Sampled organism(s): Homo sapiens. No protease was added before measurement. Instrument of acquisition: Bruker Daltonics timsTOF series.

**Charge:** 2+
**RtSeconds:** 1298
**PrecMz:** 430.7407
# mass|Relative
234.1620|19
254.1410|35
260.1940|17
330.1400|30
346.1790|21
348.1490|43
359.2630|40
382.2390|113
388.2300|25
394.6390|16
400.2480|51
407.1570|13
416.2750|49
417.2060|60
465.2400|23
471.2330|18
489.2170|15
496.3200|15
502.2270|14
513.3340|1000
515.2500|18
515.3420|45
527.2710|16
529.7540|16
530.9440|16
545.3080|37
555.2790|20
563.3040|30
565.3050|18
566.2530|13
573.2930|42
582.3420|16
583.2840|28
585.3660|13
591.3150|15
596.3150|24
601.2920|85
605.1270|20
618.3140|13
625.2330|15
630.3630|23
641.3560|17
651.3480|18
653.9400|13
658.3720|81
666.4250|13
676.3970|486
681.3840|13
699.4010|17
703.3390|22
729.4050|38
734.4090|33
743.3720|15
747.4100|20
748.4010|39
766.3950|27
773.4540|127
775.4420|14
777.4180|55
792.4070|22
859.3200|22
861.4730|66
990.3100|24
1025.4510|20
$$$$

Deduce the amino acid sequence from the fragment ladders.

Neutral precursor mass: 859.467 Da, from m/z 430.7407 at charge 2+.

Stepping through the y ions from the C-terminus, beginning from water plus a proton (19.018):
y2 260.1940: +241.1762 = perhaps K + L/I (order unknown)
y3 359.2630: +99.0690 = V
y4 416.2750: +57.0120 = G
y5 513.3340: +97.0590 = P
y6 676.3970: +163.0630 = Y
y7 773.4540: +97.0570 = P
Beyond the last y ion, up to the whole peptide (MH+): 87.02 = S

b series, read from the N-terminus, beginning at a proton (1.007):
b? 348.1490: +347.1417 = a gap (residues unknown)
b? 502.2270: +154.0780 = perhaps G + P (order unknown)
b? 601.2920: +99.0650 = V
From the end of the b ladder to the whole peptide (MH+, less water): 241.17 = perhaps K + L/I (order unknown)

Partial sequence: SPYPGV{241.1762}.

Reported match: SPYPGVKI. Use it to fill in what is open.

KI accounts for the 241.1762 gap (calc. 241.179).
Whole peptide: calculated 859.480 Da, measured 859.467.

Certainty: 0.99
Interpreted peaks:
y2: 260.1940
y3: 359.2630
y4: 416.2750
y5: 513.3340
y6: 676.3970
y7: 773.4540
b3: 348.1490
b5: 502.2270
b6: 601.2920
y5-NH3: 496.3200
b3-H2O: 330.1400
b6-H2O: 583.2840
a6: 573.2930
internal PGVK: 382.2390
internal YPGV: 417.2060